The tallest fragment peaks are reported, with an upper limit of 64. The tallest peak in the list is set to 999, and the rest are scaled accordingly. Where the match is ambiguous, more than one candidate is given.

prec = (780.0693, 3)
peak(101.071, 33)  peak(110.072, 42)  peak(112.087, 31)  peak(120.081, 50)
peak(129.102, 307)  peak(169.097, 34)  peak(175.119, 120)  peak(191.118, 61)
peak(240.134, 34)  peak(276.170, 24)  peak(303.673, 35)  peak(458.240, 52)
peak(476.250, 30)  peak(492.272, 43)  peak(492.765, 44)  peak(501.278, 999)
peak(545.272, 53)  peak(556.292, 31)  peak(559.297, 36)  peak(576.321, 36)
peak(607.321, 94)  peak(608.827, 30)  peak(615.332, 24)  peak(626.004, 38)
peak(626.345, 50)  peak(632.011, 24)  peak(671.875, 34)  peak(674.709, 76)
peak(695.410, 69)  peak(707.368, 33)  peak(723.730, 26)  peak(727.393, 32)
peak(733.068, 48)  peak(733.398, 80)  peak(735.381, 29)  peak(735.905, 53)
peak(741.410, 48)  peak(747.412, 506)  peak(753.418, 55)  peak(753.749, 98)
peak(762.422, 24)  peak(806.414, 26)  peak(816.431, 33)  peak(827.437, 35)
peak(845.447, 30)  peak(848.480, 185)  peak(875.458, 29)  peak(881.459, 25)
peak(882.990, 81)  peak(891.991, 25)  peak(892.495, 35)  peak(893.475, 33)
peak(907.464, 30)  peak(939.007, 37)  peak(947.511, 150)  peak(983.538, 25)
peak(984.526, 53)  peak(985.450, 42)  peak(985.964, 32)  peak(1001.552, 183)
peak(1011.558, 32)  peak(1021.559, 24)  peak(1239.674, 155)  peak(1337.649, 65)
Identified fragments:
imm. Q 101.071
imm. R-17 112.087
imm. F 120.081
internal-PA 169.097
y1 175.119
a2 191.118
internal-PAA 240.134
internal-FK 276.170
b4-18 458.240
b4 476.250
y10-18^2+ 492.272
y10-17^2+ 492.765
y10^2+ 501.278
b5-98 545.272
y5-17 559.297
y5 576.321
y12^2+ 615.332
y13^2+ 671.875
internal-PKQILD 695.410
y19^3+ 707.368
y14-17^2+ 727.393
y14^2+ 735.905
prec-98^3+ 747.412
y7 762.422
y8-17 816.431
y16^2+ 848.480
y17-98^2+ 882.990
y18-98^2+ 947.511
y10-18 983.538
y10-17 984.526
y10 1001.552
b9-98 1011.558
b11-98 1239.674
b11 1337.649
Shortlist: {"AFKES(+79.97)PKQILDPAASVTGSRR": 0.99}
Modified residues: phosphorylation on S5 | Chemical formula: C98H165N30O34P | Calculated mass: 2337.1842 Da | Mass error: +0.8 ppm | Matched intensity: 69% | Backbone bonds with an ion: 10 of 20

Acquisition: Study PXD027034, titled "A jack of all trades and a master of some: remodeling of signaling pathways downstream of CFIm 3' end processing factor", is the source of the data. The sample is from Homo sapiens. The sample: material: cultured cells (cell line). Spectra were acquired on Q Exactive HF.